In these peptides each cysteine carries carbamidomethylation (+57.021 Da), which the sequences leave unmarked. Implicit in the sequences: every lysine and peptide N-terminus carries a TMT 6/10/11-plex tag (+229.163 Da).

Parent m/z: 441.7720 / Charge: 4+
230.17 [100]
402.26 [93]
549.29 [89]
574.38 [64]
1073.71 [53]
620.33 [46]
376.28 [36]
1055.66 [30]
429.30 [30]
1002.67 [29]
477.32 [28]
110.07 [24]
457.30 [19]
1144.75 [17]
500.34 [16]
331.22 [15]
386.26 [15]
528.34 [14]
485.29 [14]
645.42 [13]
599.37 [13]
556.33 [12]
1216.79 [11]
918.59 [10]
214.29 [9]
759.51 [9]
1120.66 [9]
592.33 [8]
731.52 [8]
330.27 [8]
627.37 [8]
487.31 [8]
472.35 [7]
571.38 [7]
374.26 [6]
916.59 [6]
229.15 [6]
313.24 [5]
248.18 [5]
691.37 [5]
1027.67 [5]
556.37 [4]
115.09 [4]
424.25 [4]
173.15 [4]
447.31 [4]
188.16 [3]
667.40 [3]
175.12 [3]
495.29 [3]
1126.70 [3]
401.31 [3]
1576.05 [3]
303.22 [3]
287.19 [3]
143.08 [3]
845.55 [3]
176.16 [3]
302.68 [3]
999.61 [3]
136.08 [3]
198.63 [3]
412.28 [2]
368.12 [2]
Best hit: TAM(ox)AAAKAPTK
Assignment confidence: high
Share of listed intensity explained: 75%
Bond coverage: 10 of 10
Protein match: Large ribosomal subunit protein eL24 (RPL24, P83731)
Location: 125-135
Taxon: Homo sapiens
Measured neutral mass: 1763.059 Da
Marked peaks: tag ion = 230.17, b2 = 402.26, b3 = 549.29, y3 = 574.38, y6 = 1073.71, b4 = 620.33, y1 = 376.28, b7-CH4SO = 1055.66, int(AK) = 429.30, y5 = 1002.67, y2 = 477.32, y7 = 1144.75, int(AAK) = 500.34, b1 = 331.22, b3-CH4SO = 485.29, y4 = 645.42, b4-CH4SO = 556.33, a4 = 592.33, b5-CH4SO = 627.37, int(AAAK) = 571.38, a2 = 374.26, b5 = 691.37, y3-H2O = 556.37, int(AA-CO) = 115.09, b8-CH4SO = 1126.70, int(AK-CO) = 401.31, a1 = 303.22, int(AA) = 143.08

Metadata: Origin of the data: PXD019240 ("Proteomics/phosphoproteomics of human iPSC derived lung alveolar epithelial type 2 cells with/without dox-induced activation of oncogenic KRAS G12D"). The sample was prepared from Homo sapiens. The digesting enzyme was trypsin. Acquired on Q Exactive HF-X. Multiply charged fragments may be listed at their singly charged m/z, since the data were charge-deconvoluted.